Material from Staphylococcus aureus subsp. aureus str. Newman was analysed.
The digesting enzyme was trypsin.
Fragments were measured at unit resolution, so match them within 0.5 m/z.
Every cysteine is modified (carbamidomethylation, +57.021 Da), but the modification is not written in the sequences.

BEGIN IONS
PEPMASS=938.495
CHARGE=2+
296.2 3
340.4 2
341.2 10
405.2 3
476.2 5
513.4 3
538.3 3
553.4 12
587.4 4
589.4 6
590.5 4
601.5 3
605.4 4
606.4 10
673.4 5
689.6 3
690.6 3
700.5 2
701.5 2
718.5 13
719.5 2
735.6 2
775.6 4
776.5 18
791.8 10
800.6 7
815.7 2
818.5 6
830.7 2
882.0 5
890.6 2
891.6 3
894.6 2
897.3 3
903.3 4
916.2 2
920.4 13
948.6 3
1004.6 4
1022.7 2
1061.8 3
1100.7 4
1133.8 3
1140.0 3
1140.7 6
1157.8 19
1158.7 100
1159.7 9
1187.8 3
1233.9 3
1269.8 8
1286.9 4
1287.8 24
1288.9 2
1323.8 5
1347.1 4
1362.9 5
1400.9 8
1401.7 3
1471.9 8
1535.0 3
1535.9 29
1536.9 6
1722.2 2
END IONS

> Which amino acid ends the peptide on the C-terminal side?
K (lysine).

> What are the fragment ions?
405.2 b(3)+; 589.4 b(5)+; 689.6 y(5)+; 690.6 a(6)+; 700.5 b(6)-H2O+; 701.5 b(6)-NH3+; 718.5 b(6)+; 719.5 b(6)+ M+1; 776.5 y(6)+; 791.8 y(14)-H2O++; 800.6 y(14)++; 815.7 b(7)+; 882.0 y(15)++; 891.6 y(7)+; 948.6 y(8)+; 1061.8 y(9)+; 1100.7 b(10)+; 1140.7 y(10)-H2O+; 1158.7 y(10)+; 1159.7 y(10)+ M+1; 1187.8 b(11)+; 1269.8 y(11)-H2O+; 1287.8 y(11)+; 1288.9 y(11)+ M+1; 1471.9 y(13)+

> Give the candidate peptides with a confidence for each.
#1 LYQALEPLGDSKLDWK (confidence 99%)

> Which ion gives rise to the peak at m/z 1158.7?
m/z 1158.7 is due to y(10)+, that is, the last 10 residues (PLGDSKLDWK), charge 1+.

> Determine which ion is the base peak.
m/z 1158.7 represents y(10)+, namely the last 10 residues (PLGDSKLDWK), charge 1+.

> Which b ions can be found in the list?
b3, b5, b6, b7, b10 and b11.